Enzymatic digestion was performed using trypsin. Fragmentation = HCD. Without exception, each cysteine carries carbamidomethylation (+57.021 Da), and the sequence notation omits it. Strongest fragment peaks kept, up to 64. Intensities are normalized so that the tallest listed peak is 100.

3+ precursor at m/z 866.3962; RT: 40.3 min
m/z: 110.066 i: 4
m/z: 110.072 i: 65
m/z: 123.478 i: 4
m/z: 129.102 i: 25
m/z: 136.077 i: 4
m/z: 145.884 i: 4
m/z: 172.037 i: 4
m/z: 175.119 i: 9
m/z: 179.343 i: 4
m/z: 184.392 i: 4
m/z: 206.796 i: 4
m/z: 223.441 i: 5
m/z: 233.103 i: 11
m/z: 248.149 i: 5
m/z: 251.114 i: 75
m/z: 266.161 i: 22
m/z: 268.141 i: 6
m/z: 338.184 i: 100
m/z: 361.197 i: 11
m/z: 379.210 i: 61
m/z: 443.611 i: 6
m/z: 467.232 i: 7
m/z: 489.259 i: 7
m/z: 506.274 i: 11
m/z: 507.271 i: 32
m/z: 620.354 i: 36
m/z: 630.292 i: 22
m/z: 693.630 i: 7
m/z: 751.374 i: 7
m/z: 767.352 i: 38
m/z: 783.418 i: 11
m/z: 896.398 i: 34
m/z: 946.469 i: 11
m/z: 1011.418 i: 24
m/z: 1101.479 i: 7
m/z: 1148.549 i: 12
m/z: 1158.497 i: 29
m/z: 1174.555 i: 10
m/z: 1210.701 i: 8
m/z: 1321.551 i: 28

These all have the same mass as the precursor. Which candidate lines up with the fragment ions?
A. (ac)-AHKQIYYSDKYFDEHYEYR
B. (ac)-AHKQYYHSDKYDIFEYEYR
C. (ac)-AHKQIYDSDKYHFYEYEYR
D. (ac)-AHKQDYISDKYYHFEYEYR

Selected: A, (ac)-AHKQIYYSDKYFDEHYEYR.

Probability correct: 99%
Labelled peaks: 110.072: immonium H, 136.077: immonium Y, 175.119: y1, 233.103: b2-H2O, 251.114: b2, 266.161: internal HK, 338.184: y2, 361.197: b3-H2O, 379.210: b3, 467.232: y3, 489.259: b4-H2O, 507.271: b4, 620.354: b5, 630.292: y4, 767.352: y5, 783.418: b6, 896.398: y6, 946.469: b7, 1011.418: y7, 1101.479: y16-NH3++, 1148.549: b9, 1158.497: y8, 1321.551: y9